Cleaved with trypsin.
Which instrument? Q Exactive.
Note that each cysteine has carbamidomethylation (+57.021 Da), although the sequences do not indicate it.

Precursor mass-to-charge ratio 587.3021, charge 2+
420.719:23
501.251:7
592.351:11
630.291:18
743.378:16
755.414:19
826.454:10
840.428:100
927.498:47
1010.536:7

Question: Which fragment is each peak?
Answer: 501.251 is y3, 630.291 is y4, 743.378 is y5, 840.428 is y6, 420.719 is y6++, 1010.536 is y8

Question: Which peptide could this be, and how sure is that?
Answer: YGIPLEYYR (confidence 99%)

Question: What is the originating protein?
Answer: Probable ribose-5-phosphate isomerase 4, chloroplastic (RPI4, Q9FI13), residues 101 to 109 (not unique: other genes encoding it, 2).

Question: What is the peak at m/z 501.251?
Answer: m/z 501.251 = y3; the last 3 residues (YYR), charge 1+.